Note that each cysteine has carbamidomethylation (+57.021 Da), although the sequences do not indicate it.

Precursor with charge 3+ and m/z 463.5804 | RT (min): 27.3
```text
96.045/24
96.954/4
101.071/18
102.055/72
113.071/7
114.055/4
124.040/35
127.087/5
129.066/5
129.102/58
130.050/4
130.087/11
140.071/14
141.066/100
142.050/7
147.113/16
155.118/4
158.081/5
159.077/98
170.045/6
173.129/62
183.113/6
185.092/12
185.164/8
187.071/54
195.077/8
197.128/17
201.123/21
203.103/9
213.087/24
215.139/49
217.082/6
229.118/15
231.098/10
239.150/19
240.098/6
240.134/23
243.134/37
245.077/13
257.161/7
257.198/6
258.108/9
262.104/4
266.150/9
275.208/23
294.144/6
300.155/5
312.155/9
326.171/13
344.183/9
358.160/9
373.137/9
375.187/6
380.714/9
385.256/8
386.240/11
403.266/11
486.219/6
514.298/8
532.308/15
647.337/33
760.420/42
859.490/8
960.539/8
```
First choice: GELETVLDEQKK - very strong, 99%
PTMs: none
Chemical formula: C59H101N15O23
Calculated monoisotopic mass: 1387.7195 Da
Cleavages seen: 10 of 11
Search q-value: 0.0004
Observed mass: 1387.719 Da
Order not shown by the fragments: G1-E2
Matched peaks: a2 = 159.077, immonium E = 102.055, y1-H2O = 129.102, b2 = 187.071, y6 = 760.420, y5 = 647.337, y2 = 275.208, immonium Q = 101.071, y1 = 147.113, y4 = 532.308, int LET-H2O = 326.171, y1-NH3 = 130.087, y3-NH3 = 386.240, y3 = 403.266, int DEQ = 373.137, int LDE = 358.160, y6²⁺ = 380.714, int LET = 344.183, y3-H2O = 385.256, y4-H2O = 514.298, y7 = 859.490, y8 = 960.539, int LDEQ = 486.219, y2-H2O = 257.198, b3 = 300.155

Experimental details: The peptides come from proteins digested with trypsin. Fragmentation method: HCD.